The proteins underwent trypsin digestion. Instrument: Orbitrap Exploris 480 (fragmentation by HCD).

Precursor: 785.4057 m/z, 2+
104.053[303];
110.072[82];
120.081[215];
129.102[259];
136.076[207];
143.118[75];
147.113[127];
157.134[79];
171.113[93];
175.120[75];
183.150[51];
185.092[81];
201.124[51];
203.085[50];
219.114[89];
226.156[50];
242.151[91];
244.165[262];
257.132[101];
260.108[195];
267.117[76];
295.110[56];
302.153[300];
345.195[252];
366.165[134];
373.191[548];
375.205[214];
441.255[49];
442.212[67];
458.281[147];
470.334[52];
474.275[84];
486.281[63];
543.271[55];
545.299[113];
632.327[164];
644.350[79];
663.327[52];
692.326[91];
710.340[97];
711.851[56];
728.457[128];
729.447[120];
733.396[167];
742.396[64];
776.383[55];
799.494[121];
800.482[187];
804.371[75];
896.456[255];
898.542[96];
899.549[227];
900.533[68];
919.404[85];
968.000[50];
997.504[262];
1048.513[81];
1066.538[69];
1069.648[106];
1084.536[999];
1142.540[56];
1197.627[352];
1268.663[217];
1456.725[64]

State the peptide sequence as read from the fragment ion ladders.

With a charge of 2+, the precursor at m/z 785.4057 amounts to 1568.797 Da as a neutral molecule.

From a start of water plus a proton (19.018), the y ions read from the C-terminal end:
y1 147.113: +128.095 = K
y2 244.165: +97.052 = P
y3 375.205: +131.040 = M
y4 474.275: +99.070 = V
y(n) 733.396: +259.121 = tentatively C + R, or K + M, order unknown
y(n) 896.456: +163.060 = Y
y(n) 997.504: +101.048 = T
y(n) 1084.536: +87.032 = S
y(n) 1197.627: +113.091 = L/I
y(n) 1268.663: +71.036 = A
y(n) 1456.725: +188.062 = tentatively G + M, or S + T, order unknown
From the final y ion to the full peptide (MH+): 113.08 = L/I

Here is the b series, read from the N-terminus and starting from a proton (1.007):
b2 171.113: +170.106 = tentatively A + V, or G + L/I, order unknown
b3 302.153: +131.040 = M
b4 373.191: +71.038 = A
b5 486.281: +113.090 = L/I

Joining the ladders at b 171.113 and y 1456.725: 57.03 = G

Partial sequence: LGMALSTY[259.121]VMPK. Any L could be I.

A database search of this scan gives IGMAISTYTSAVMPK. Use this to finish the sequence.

259.121 Da is TSA, whose residues add up to 259.117.
Peptide mass: 1568.794 Da (calculated).

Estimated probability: 99%
Fragment ions:
147.113 y1
244.165 y2
375.205 y3
474.275 y4
733.396 y7
896.456 y8
997.504 y9
1084.536 y10
1197.627 y11
1268.663 y12
1456.725 y14
171.113 b2
302.153 b3
373.191 b4
486.281 b5
129.102 y1-H2O
226.156 y2-H2O
143.118 a2
345.195 a4
458.281 a5
201.124 int IS
203.085 int MA
260.108 int GMA
366.165 int TYT
104.053 M immonium
136.076 Y immonium